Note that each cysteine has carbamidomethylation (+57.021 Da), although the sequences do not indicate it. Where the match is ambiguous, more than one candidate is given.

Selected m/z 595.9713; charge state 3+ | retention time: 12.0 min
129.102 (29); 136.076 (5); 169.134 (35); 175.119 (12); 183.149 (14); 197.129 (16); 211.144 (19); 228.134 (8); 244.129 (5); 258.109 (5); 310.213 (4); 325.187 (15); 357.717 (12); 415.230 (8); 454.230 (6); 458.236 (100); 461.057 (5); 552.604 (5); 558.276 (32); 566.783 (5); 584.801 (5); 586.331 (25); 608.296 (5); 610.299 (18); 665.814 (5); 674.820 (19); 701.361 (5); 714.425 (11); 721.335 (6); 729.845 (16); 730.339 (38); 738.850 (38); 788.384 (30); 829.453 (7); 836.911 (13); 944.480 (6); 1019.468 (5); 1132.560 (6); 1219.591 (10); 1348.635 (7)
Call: LPVQESSTDDKKPGER
Match probability: 0.99
Not ruled out: none
Elemental formula: C74H124N22O29; Backbone bonds with an ion: 12 of 15; Protein match: Signal peptidase complex subunit 1 (SPCS1, Q9Y6A9); Protein positions: 145-160; Organism: Homo sapiens; Neutral mass: 1784.892 Da; Residues whose order the peaks leave open: S7-T8, P13-E15
Fragment assignments:
| m/z | ion |
|---|---|
| 169.134 | PV-CO internal |
| 175.119 | y(1)+ |
| 183.149 | a(2)+ |
| 197.129 | PV internal |
| 211.144 | b(2)+ |
| 228.134 | VQ internal |
| 244.129 | DK internal |
| 258.109 | QE internal |
| 310.213 | b(3)+ |
| 325.187 | PVQ internal |
| 357.717 | y(6)++ |
| 415.230 | y(7)++ |
| 454.230 | PVQE internal |
| 458.236 | y(4)+ |
| 558.276 | y(15)+++ |
| 566.783 | y(10)++ |
| 586.331 | y(5)+ |
| 610.299 | y(11)++ |
| 665.814 | y(12)-H2O++ |
| 674.820 | y(12)++ |
| 714.425 | y(6)+ |
| 729.845 | y(13)-H2O++ |
| 730.339 | y(13)-NH3++ |
| 738.850 | y(13)++ |
| 788.384 | y(14)++ |
| 829.453 | y(7)+ |
| 836.911 | y(15)++ |
| 944.480 | y(8)+ |
| 1132.560 | y(10)+ |
| 1219.591 | y(11)+ |
| 1348.635 | y(12)+ |

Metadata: The material is from Homo sapiens. Sample details: clinical group: histologically normal; time: adult; material: natural killer cells; extract: basic reversed-phase peptide fractionation; method: basic reversed-phase fractionation, LTQ Orbitrap Elite; fraction: 08. Precursor fragmentation: HCD.